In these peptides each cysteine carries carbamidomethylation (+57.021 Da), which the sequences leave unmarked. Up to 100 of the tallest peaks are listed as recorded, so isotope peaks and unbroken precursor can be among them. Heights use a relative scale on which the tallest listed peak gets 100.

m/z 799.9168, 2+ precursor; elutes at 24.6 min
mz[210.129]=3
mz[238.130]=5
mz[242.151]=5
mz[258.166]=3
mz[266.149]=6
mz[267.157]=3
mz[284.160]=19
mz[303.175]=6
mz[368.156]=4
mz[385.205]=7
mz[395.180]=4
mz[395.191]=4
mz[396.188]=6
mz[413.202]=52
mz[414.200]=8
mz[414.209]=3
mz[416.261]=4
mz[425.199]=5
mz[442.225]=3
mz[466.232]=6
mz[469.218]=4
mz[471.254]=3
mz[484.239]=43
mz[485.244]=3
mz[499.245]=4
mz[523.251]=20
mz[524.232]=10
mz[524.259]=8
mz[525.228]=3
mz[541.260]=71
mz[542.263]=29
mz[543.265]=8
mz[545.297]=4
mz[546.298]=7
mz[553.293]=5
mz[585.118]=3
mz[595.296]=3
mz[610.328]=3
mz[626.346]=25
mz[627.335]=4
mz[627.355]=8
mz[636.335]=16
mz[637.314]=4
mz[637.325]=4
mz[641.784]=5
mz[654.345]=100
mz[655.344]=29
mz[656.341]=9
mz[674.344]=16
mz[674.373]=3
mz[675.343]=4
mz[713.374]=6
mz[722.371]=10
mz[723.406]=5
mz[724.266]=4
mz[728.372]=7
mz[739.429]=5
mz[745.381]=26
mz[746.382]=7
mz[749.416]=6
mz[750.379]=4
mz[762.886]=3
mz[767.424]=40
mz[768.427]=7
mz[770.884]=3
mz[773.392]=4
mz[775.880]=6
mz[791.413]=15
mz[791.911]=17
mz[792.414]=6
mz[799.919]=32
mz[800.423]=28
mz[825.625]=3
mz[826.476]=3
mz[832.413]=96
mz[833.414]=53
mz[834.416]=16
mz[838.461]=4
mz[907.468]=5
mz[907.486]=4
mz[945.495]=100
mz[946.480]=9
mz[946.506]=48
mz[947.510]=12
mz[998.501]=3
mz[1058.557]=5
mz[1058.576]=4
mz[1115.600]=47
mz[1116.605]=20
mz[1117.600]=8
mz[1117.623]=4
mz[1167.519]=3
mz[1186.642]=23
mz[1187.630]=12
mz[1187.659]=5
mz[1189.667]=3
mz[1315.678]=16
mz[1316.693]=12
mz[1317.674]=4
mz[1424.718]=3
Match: (ac)-LQEAGILSAEELQR
Certainty: 85%
Close rivals: something unlisted (15%)
PTMs: acetylation on the N-terminus
Elemental formula: C68H115N19O25
Mass error: -7.6 ppm
Share of listed intensity explained: 85%
Backbone bonds with an ion: 13 of 13
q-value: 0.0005
From protein: Plectin (PLEC, Q15149)
Protein positions: 2795-2808
Protein's organism: Homo sapiens
Precursor neutral mass: 1597.819 Da
Order not shown by the fragments: none
Identified fragments:
m/z 303.175: y2
m/z 416.261: y3
m/z 545.297: y4
m/z 674.344: y5
m/z 745.381: y6
m/z 832.413: y7
m/z 945.495: y8
m/z 1058.576: y9
m/z 1115.600: y10
m/z 1186.642: y11
m/z 1315.678: y12
m/z 722.371: y13++
m/z 284.160: b2
m/z 413.202: b3
m/z 484.239: b4
m/z 541.260: b5
m/z 654.345: b6
m/z 767.424: b7
m/z 1424.718: b13
m/z 713.374: y13-H2O++
m/z 266.149: b2-H2O
m/z 395.191: b3-H2O
m/z 466.232: b4-H2O
m/z 523.251: b5-H2O
m/z 524.232: b5-NH3
m/z 636.335: b6-H2O
m/z 637.314: b6-NH3
m/z 749.416: b7-H2O
m/z 907.486: b9-H2O
m/z 385.205: a3
m/z 626.346: a6
m/z 739.429: a7
m/z 791.413: precursor-NH3++
m/z 799.919: precursor++
m/z 242.151: internal-LQ
m/z 414.209: b3 M+1
m/z 485.244: b4 M+1
m/z 524.259: b5-H2O M+1
m/z 542.263: b5 M+1
m/z 543.265: b5 M+2
m/z 627.355: a6 M+1
m/z 655.344: b6 M+1
m/z 675.343: y5 M+1
m/z 746.382: y6 M+1
m/z 768.427: b7 M+1
m/z 791.911: precursor-NH3++ M+1
m/z 792.414: precursor-NH3++ M+2
m/z 800.423: precursor++ M+1
m/z 833.414: y7 M+1
m/z 834.416: y7 M+2
m/z 946.506: y8 M+1
m/z 947.510: y8 M+2
m/z 1116.605: y10 M+1
m/z 1117.600: y10 M+2
m/z 1316.693: y12 M+1

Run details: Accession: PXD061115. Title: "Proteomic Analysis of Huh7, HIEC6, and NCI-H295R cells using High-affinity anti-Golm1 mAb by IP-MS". This sample is of Homo sapiens origin. Sample conditions: strain: HIEC-6; treatment: anti-Golm1 (GP73) antibody pull-down; extract: immunoprecipitation. Cleavage enzyme: trypsin. Source instrument: Bruker Daltonics timsTOF series.